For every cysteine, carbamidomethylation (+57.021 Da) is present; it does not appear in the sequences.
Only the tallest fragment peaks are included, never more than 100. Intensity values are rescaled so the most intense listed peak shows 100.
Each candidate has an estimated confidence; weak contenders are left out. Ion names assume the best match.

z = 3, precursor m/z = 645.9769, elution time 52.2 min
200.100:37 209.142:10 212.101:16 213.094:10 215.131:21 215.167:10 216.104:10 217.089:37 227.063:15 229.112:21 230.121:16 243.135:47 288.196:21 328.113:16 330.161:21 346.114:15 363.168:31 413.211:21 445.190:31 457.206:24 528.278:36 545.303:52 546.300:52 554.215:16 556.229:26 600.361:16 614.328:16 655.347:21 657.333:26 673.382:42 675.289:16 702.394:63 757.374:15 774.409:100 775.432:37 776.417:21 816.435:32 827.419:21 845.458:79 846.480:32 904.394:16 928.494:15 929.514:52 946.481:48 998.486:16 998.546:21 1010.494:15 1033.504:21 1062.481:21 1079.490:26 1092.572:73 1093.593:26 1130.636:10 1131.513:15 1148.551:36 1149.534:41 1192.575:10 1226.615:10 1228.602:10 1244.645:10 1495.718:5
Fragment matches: 545.303 is y4, 774.409 is y6 +TQ, 845.458 is y7 +A, 946.481 is y8 +T, 1148.551 is y10 +DS, 330.161 is b3 +SEL, 675.289 is b6 +EDT, 528.278 is y4-NH3, 655.347 is y5-H2O, 757.374 is y6-NH3, 928.494 is y8-H2O, 1131.513 is y10-NH3, 556.229 is b5-H2O, 445.190 is int. DTLD
Peptide call: SELEDTLDSTATQQELR
Confidence in the match: strong
Could also be: -
Mass error: +1.0 ppm
Explained intensity: 31%
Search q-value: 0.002
Measured neutral mass: 1934.909 Da
Order taken from the database: S1-L3, E4-T6, D8-S9, T12-Q13, Q14-R17

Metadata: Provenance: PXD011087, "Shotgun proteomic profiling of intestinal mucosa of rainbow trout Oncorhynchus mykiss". organism=Oncorhynchus mykiss. Conditions of this sample: material: posterior intestinal mucosa; treatment: Yersinia ruckeri biotype 1 (CSF007-82) bath exposure; time: 3 days post exposure; extract: FASP tryptic digest. Proteins were proteolysed with trypsin. The instrument in this experiment was TripleTOF 5600.